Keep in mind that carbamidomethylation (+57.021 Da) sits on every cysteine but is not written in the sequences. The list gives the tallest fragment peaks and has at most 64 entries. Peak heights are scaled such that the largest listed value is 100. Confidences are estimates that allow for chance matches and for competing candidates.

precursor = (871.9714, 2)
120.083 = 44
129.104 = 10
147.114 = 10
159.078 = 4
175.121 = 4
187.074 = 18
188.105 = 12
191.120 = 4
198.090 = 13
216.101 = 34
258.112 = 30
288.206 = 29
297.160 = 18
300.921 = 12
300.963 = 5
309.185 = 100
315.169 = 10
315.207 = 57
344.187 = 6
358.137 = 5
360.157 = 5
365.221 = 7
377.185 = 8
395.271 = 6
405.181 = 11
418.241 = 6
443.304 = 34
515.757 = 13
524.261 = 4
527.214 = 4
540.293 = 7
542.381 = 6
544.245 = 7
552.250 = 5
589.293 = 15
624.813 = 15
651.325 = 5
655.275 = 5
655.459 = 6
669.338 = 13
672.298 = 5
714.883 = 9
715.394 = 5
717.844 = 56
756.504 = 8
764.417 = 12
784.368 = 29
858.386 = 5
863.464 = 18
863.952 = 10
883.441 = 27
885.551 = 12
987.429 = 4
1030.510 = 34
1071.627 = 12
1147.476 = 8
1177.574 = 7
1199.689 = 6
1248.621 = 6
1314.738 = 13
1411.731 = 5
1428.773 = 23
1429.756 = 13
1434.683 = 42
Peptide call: NTVNDQWETLVKPAK (confidence 0.99)
Calculated mass: 1741.8999 Da
Backbone bonds with an ion: 12 of 14
Protein: S-adenosylmethionine:tRNA ribosyltransferase-isomerase (queA, A0AAW8RC43)
Precursor neutral mass: 1741.928 Da
Residues the ladder does not order: N1-T2, P13-A14
Matched peaks: 129.104 y1-H2O | 147.114 y1 | 188.105 a2 | 198.090 b2-H2O | 216.101 b2 | 297.160 b3-H2O | 315.169 b3 | 315.207 y3 | 344.187 ETL internal | 443.304 y4 | 527.214 b5-NH3 | 542.381 y5 | 544.245 b5 | 655.275 b6-NH3 | 655.459 y6 | 672.298 b6 | 714.883 y12 2+ | 756.504 y7 | 764.417 y13 2+ | 858.386 b7 | 863.464 precursor-NH3 2+ | 885.551 y8 | 987.429 b8 | 1071.627 y9 | 1199.689 y10 | 1314.738 y11 | 1411.731 y12-NH3 | 1428.773 y12

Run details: Proteins were cut into peptides with trypsin. Acquisition: HCD on Q Exactive HF-X.